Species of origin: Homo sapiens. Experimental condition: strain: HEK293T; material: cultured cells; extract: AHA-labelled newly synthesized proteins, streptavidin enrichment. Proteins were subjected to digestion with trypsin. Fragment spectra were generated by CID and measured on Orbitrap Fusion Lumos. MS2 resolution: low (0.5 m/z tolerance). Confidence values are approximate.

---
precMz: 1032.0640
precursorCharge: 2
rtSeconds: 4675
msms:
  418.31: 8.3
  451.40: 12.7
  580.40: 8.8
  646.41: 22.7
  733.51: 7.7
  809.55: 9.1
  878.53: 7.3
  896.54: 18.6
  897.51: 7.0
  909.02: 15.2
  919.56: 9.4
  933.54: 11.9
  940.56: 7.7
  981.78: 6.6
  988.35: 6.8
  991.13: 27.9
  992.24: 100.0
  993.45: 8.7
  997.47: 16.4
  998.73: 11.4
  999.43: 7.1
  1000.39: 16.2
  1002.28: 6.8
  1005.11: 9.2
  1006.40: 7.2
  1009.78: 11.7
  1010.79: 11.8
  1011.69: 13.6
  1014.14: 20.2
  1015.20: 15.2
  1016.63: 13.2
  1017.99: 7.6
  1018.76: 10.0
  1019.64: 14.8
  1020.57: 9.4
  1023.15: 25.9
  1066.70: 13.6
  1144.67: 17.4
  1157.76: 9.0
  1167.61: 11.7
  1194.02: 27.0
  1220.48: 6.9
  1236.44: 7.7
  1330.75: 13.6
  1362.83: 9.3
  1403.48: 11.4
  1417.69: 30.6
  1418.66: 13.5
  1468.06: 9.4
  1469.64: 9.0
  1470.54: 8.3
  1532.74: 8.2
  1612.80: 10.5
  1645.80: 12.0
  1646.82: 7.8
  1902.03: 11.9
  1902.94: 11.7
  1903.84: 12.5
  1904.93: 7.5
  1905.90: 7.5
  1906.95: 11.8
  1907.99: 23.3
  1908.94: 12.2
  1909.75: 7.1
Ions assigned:
  451.40 y1 +K(+304.21)
  580.40 y2 +E
  809.55 y4 +TQ
  896.54 y5 +S
  997.47 y6 +T
  1144.67 y7 +F
  1330.75 y8 +W
  1417.69 y9 +S
  1532.74 y10 +D
  1645.80 y11 +L
  418.31 b1 +(+304.21)-L
  646.41 b3 +LD
  733.51 b4 +S
  919.56 b5 +W
  1066.70 b6 +F
  1167.61 b7 +T
  1612.80 b11
  878.53 y5-H2O
  1023.15 parent-H2O^2+
  897.51 y5 isotope
  1418.66 y9 isotope
  1646.82 y11 isotope
Top candidate: (+304.21)-LLDSWFTSTQEK(+304.21), probability 99%
PTMs: a TMTpro tag on the N-terminus and a TMTpro tag on K12
Calculated monoisotopic mass: 2062.1232 Da
Precursor error: -4.7 ppm
Explained intensity: 34%
Cleavages seen: 10 of 11
From protein: Protein jagunal homolog 1 (JAGN1, Q8N5M9)
Taxon: Homo sapiens
Stretches of unproven order: T9-Q10